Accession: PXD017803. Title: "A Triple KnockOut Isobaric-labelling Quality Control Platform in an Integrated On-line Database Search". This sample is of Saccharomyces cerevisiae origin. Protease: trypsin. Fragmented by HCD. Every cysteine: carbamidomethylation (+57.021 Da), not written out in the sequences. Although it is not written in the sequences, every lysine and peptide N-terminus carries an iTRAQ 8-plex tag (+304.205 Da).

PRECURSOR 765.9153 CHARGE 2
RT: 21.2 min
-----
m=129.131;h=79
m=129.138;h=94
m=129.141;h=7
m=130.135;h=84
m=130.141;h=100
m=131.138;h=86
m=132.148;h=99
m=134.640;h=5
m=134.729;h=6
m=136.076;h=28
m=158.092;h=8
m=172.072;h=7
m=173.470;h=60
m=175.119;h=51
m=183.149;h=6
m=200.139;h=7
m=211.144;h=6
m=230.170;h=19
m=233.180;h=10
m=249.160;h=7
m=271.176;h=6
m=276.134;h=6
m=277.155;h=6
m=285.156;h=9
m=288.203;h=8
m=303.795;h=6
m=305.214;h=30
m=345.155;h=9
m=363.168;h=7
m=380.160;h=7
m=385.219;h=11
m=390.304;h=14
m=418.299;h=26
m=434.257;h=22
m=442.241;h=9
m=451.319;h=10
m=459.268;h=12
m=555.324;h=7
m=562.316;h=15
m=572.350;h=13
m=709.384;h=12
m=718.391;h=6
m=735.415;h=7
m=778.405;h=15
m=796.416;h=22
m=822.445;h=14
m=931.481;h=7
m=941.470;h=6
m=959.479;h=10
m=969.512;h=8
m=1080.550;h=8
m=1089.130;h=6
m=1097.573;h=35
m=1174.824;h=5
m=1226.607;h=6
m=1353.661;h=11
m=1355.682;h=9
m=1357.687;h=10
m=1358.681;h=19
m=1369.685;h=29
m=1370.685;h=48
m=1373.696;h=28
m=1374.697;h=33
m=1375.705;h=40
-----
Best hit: EQFSYLGNLR
Assignment confidence: almost certain, 99%
Other contenders: -
Mods: only the fixed ones
Molecular formula: C62[13C]7H107N18[15N]O20
Monoisotopic mass: 1529.8145 Da
Share of listed intensity explained: 29%
Cleavages seen: 8 of 9
Protein match: Nicotinate phosphoribosyltransferase (NPT1, P39683)
Residues: 55-64
Species: Saccharomyces cerevisiae
Measured neutral mass: 1529.816 Da
Peak annotations: y1 175.12, y9 1097.57, tag ion 305.21, immonium Y 136.08, b1 434.26, b4 796.42, b2 562.32, b4-H2O 778.41, y7 822.45, y5 572.35, y4 459.27, b3 709.38, y3-NH3 385.22, b5 959.48, y4-NH3 442.24, int. LGN 285.16, int. QFS-H2O 345.16, y2 288.20, y8 969.51, y1-NH3 158.09, y9-NH3 1080.55, a5 931.48, y5-NH3 555.32, y6 735.42, int. QFS 363.17, b8-NH3 1226.61, y6-NH3 718.39, b5-H2O 941.47, y2-NH3 271.18